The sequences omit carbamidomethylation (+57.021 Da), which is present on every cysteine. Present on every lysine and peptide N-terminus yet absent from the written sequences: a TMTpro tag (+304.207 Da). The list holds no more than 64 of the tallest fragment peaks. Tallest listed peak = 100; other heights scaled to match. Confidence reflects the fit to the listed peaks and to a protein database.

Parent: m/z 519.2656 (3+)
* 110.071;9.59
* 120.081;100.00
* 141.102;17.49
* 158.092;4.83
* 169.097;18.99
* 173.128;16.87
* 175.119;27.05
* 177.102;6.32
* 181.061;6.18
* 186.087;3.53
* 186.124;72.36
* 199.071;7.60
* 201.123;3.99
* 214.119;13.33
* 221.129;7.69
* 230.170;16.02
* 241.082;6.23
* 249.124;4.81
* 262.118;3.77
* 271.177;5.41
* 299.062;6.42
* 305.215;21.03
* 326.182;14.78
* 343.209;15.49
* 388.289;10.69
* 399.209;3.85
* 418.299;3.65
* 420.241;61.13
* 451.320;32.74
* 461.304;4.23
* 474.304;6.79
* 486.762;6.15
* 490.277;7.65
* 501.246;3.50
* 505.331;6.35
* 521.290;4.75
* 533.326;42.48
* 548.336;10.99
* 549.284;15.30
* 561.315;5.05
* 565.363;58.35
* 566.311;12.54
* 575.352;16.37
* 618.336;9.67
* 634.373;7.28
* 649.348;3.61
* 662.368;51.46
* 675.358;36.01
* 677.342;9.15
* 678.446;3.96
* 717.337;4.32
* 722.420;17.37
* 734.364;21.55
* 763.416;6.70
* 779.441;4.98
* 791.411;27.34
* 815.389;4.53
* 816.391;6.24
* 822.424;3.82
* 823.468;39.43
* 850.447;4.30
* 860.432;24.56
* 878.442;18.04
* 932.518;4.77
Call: DEQGFGGAFPAR
Assignment confidence: 99%
Modifications: only the fixed ones
Formula: C63[13C]7H103N17[15N]2O21
Calculated monoisotopic mass: 1554.7751 Da
Precursor mass error: -0.1 ppm
Matched intensity: 36%
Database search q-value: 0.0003
Protein: Mitochondrial outer membrane protein SLC25A46 (SLC25A46, Q96AG3)
Protein positions: 20-31
Species: Homo sapiens
Observed mass: 1554.775 Da
Ions assigned:
175.119	y1
343.209	y3
490.277	y4
561.315	y5
618.336	y6
675.358	y7
822.424	y8
420.241	b1
549.284	b2
677.342	b3
734.364	b4
158.092	y1-NH3
326.182	y3-NH3
717.337	b4-NH3
521.290	a2
649.348	a3
186.087	internal GGA
262.118	internal GFG
120.081	imm(F)
305.215	cleaved tag

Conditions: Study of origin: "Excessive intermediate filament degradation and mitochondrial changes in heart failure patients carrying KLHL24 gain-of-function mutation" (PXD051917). This one is from Homo sapiens. Enzyme used for proteolysis: trypsin. Instrument: Orbitrap Exploris 480, HCD.